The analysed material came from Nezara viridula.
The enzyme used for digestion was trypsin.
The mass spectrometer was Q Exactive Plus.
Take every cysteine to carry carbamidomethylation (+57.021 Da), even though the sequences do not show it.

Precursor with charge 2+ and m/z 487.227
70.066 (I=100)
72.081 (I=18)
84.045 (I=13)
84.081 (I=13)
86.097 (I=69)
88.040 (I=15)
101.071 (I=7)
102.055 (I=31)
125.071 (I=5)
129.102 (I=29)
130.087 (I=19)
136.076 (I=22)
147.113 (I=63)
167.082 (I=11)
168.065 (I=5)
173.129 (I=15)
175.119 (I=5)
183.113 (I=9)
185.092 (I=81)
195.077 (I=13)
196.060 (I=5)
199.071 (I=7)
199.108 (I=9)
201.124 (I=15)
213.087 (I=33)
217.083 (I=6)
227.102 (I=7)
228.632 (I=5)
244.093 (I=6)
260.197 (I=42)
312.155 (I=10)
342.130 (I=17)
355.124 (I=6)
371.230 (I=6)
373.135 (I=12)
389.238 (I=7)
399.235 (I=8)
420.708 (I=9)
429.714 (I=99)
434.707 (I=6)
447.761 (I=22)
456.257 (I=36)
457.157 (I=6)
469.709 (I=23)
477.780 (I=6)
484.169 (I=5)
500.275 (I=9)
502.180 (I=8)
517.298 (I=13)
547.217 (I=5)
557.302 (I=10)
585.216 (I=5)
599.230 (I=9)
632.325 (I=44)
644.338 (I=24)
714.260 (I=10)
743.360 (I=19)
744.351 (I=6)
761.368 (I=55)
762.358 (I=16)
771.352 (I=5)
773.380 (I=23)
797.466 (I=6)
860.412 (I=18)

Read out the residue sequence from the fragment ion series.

The 2+ precursor at m/z 487.227 corresponds to a neutral mass of 972.439 Da.

The y series is read from the C-terminus and starts from water plus a proton (19.018):
y1 147.113: +128.095 = K
y2 260.197: +113.084 = L/I
y3 389.238: +129.041 = E
y4 517.298: +128.060 = Q
y5 632.325: +115.027 = D
y6 761.368: +129.043 = E
Intact peptide (MH+) less the final y ion: 212.08 = a gap that may be D + P (this step gives no order)

We read the b series from the N-terminus, starting from a proton (1.007):
b2 213.087: +212.080 = a gap that may be D + P (this step gives no order)
b3 342.130: +129.043 = E
b4 457.157: +115.027 = D
b5 585.216: +128.059 = Q
b6 714.260: +129.044 = E
From the last b ion to the whole peptide (MH+ - H2O): 241.18 = a gap that may be K + L/I (this step gives no order)

Together the steps give <212.080>EDQELK, with each open stretch written as its mass. Each L may be isoleucine.

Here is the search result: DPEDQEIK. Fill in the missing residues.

- DP: calculated 212.080, observed 212.080
Whole peptide: calculated 972.440 Da, measured 972.439.

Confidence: 0.99
Fragment annotation: 70.066 [imm(P)], 84.045 [imm(E-H2O)], 84.081 [imm(K-NH3)], 86.097 [imm(L/I)], 88.040 [a1], 101.071 [imm(Q)], 102.055 [imm(E)], 129.102 [y1-H2O], 130.087 [y1-NH3], 147.113 [y1], 185.092 [a2], 195.077 [b2-H2O], 199.108 [PE-CO internal], 213.087 [b2], 227.102 [PE internal], 244.093 [DQ internal], 260.197 [y2], 342.130 [b3], 355.124 [EDQ-H2O internal], 371.230 [y3-H2O], 373.135 [EDQ internal], 389.238 [y3], 420.708 [y7-H2O²⁺], 429.714 [y7²⁺], 457.157 [b4], 500.275 [y4-NH3], 502.180 [EDQE internal], 517.298 [y4], 585.216 [b5], 599.230 [PEDQE internal], 632.325 [y5], 714.260 [b6], 743.360 [y6-H2O], 761.368 [y6]